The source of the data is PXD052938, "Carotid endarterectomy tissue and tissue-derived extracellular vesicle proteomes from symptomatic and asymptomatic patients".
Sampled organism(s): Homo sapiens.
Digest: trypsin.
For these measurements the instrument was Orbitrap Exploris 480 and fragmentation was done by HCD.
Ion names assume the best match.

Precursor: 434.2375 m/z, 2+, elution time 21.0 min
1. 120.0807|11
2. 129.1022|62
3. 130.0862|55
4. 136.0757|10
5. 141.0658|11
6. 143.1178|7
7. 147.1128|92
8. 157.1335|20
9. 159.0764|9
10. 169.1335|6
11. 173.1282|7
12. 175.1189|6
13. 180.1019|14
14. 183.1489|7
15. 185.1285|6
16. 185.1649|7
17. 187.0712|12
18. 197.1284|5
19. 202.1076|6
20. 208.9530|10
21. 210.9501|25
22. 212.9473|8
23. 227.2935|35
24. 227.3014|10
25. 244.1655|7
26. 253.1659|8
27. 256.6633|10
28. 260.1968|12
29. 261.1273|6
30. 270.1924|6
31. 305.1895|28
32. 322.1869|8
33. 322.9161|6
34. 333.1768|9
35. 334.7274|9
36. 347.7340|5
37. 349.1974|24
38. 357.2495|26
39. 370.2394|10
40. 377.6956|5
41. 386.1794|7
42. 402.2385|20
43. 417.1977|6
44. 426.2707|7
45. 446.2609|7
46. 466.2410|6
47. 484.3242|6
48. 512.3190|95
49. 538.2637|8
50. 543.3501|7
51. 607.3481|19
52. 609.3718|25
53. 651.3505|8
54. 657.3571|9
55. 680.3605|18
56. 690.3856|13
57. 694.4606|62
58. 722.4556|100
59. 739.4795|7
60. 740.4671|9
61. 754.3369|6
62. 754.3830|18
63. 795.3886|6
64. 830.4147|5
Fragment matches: 147.11: y1; 260.20: y2; 607.35: y5; 754.38: y6; 377.70: y6²⁺; 261.13: b2; 129.10: y1-H2O; 130.09: y1-NH3; 543.35: y5-CH4SO; 690.39: y6-CH4SO; 197.13: b2-CH4SO; 402.24: p-CH4SO²⁺
Sequence: LM(ox)M(ox)SLLK
P(correct): 99%
PTMs: oxidation on M2 and oxidation on M3 | Precursor error: -0.1 ppm | Explained intensity: 29% | Bond coverage: 4 of 6 | Neutral mass: 866.460 Da | Order not fixed by the main ion series: M3-L5
Probable second peptide in the scan: LRLEPLK (2+, m/z 434.78): 270.19: b2; 357.25: y3; 512.32: b4; 609.37: b5; 722.46: b6